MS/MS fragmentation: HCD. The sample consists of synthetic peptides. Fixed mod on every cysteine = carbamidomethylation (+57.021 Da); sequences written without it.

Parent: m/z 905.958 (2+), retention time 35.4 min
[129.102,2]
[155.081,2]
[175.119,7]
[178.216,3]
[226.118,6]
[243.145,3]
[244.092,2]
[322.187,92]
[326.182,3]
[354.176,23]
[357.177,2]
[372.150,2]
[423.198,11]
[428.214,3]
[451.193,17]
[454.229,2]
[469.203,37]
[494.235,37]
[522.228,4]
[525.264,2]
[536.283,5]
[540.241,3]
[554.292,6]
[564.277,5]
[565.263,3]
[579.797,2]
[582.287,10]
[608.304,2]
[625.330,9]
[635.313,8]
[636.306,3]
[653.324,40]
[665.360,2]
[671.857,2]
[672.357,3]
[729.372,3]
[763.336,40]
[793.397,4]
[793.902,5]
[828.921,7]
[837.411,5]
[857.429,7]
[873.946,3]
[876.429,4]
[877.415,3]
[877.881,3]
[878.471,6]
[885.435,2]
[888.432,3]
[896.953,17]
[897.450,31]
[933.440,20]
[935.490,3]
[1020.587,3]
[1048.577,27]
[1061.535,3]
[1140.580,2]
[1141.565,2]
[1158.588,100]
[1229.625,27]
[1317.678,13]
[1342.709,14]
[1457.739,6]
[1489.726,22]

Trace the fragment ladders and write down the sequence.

Precursor: m/z 905.958; charge: 2+; neutral mass: 1809.901 Da.

y ladder from the C-terminus, baseline water + proton = 19.018:
y1 175.119: +156.101 = R
y2 322.187: +147.068 = F
y4 494.235: +172.048 = possibly D + G (order not shown)
y? 763.336: +269.101 = a gap that this step does not resolve
y? 933.440: +170.104 = possibly A + V, or G + L/I (order not shown)
y? 1061.535: +128.095 = K
y? 1158.588: +97.053 = P
y? 1229.625: +71.037 = A
y? 1342.709: +113.084 = L/I
y? 1457.739: +115.030 = D
Beyond the last y ion, up to the whole peptide (MH+): 353.17 = a gap that this step does not resolve

With a proton (1.007) as the starting point, the b ladder from the N-terminus reads:
b2 155.081: +154.074 = possibly G + P (order not shown)
b3 226.118: +71.037 = A
b4 354.176: +128.058 = Q
b5 469.203: +115.027 = D
b6 582.287: +113.084 = L/I
b7 653.324: +71.037 = A
b9 878.471: +225.147 = possibly K + P (order not shown)
b10 935.490: +57.019 = G
b11 1048.577: +113.087 = L/I
b? 1317.678: +269.101 = a gap that this step does not resolve
b? 1489.726: +172.048 = possibly D + G (order not shown)
How far from the last b ion to MH+ minus water? 303.17 = possibly F + R (order not shown)

What the steps support is [154.074]AQDLAPKGL[269.101][172.048]FR; they leave the rest open. I and L are not distinguished.

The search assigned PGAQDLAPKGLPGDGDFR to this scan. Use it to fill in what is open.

Gap 154.074 -> PG (154.074)
Gap 269.101 -> PGD (269.101)
Gap 172.048 -> GD (172.048)
Total: 1809.901 Da calculated, 1809.901 Da from the precursor.

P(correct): 99%
Fragment ions:
- 155.081: b2
- 175.119: y1
- 226.118: b3
- 244.092: internal QD
- 322.187: y2
- 326.182: a4
- 354.176: b4
- 357.177: internal QDL
- 372.150: internal GAQD
- 428.214: internal AQDL
- 451.193: b5-H2O
- 469.203: b5
- 494.235: y4
- 554.292: a6
- 564.277: b6-H2O
- 565.263: b6-NH3
- 579.797: y11++
- 582.287: b6
- 625.330: a7
- 635.313: b7-H2O
- 653.324: b7
- 671.857: y13++
- 672.357: y13++ iso1
- 729.372: y14++
- 763.336: y7
- 793.397: y15++
- 793.902: y15++ iso1
- 828.921: y16++
- 857.429: y17++
- 878.471: b9
- 896.953: precursor-H2O++
- 897.450: precursor-NH3++
- 933.440: y9
- 935.490: b10
- 1020.587: a11
- 1048.577: b11
- 1061.535: y10
- 1140.580: y11-H2O
- 1141.565: y11-NH3
- 1158.588: y11
- 1229.625: y12
- 1317.678: b14
- 1342.709: y13
- 1457.739: y14
- 1489.726: b16